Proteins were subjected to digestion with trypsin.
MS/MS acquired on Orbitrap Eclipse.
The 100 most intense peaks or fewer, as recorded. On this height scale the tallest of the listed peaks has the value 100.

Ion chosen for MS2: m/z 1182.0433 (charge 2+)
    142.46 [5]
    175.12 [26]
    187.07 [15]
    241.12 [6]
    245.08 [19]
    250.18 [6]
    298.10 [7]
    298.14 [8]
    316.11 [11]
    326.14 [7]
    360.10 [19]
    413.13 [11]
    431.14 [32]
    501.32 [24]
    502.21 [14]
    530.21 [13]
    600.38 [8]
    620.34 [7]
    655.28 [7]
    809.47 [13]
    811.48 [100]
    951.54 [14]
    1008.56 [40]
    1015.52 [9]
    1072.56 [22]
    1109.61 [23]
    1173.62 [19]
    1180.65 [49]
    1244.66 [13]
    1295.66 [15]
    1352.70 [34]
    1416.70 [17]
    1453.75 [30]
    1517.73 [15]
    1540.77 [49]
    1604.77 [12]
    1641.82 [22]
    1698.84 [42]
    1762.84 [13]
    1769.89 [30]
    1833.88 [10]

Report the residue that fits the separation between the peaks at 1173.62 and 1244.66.
It works out to 71.04, which fits alanine (A) (residue mass 71.04).

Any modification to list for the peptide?
Yes, it has oxidation on M17.

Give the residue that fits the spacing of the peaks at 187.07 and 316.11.
Gap: 129.04 | Match: glutamate (E) | Residue mass: 129.04

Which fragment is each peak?
mz,ion
175.12,y1
501.32,y4
600.38,y5
811.48,y7
1015.52,y9
1072.56,y10
1173.62,y11
1244.66,y12
1416.70,y14
1517.73,y15
1604.77,y16
1762.84,y18
1833.88,y19
187.07,b2
316.11,b3
431.14,b4
530.21,b5
951.54,y9-CH4SO
1008.56,y10-CH4SO
1109.61,y11-CH4SO
1180.65,y12-CH4SO
1352.70,y14-CH4SO
1453.75,y15-CH4SO
1540.77,y16-CH4SO
1641.82,y17-CH4SO
1698.84,y18-CH4SO
1769.89,y19-CH4SO
298.10,b3-H2O
413.13,b4-H2O
502.21,a5
245.08,DE internal
360.10,DED internal

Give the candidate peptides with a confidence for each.
* ADEDVAGTSTGDATGGM[Oxidation]PNVNLVR (prob. 0.99)

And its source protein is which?
Helicase associated domain (Ha2) protein (TGME49_318440, A0A125YMN8), residues 522 to 545.

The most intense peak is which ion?
You are looking at y7 at m/z 811.48, which corresponds to the last 7 residues (PNVNLVR), charge 1+.

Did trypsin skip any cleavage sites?
There are none.